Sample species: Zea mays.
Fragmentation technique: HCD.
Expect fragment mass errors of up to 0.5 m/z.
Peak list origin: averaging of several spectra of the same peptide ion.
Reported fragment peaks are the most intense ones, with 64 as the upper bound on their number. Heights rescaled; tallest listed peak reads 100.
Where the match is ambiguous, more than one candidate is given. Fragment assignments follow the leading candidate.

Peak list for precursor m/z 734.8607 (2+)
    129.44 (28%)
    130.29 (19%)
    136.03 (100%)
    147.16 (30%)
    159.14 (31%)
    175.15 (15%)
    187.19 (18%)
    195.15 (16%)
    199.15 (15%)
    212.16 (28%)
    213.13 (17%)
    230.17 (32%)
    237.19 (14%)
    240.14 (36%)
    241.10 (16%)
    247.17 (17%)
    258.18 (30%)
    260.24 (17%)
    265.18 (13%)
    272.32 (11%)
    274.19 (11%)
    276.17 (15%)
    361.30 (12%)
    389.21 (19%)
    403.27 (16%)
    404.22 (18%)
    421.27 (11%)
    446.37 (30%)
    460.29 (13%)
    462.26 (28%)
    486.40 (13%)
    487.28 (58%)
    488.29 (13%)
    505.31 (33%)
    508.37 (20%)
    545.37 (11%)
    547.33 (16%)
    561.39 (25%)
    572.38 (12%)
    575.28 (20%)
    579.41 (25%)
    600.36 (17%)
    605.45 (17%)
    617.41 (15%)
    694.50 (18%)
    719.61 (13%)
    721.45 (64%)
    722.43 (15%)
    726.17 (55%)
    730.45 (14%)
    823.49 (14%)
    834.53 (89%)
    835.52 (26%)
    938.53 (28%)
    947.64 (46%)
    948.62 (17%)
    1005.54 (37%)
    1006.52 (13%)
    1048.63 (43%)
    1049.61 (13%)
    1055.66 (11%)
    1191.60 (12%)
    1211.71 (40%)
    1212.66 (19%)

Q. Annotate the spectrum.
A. 136.03 -> imm(Y), 834.53 -> y6, 721.45 -> y5, 726.17 -> precursor-H2O^2+, 947.64 -> y7, 1048.63 -> y8, 1211.71 -> y9, 1005.54 -> b8-H2O, 240.14 -> b2-H2O, 505.31 -> b4-NH3, 230.17 -> a2, 159.14 -> imm(W), 446.37 -> y3, 147.16 -> y1, 258.18 -> b2, 835.52 -> y6 iso1, 561.39 -> y4, 1212.66 -> y9 iso1, 404.22 -> b3-NH3, 260.24 -> y2, 948.62 -> y7 iso1, 403.27 -> b3-H2O, 722.43 -> y5 iso1, 617.41 -> b5-H2O, 730.45 -> b6-H2O, 1049.61 -> y8 iso1, 1191.60 -> b9-H2O, 361.30 -> y5^2+, 421.27 -> b3

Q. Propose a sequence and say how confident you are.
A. QEYTLLC(+57.02)DWIK
Probability: 99%

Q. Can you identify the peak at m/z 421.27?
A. The peak at m/z 421.27 comes from b3, that is, the first 3 residues (QEY), charge 1+.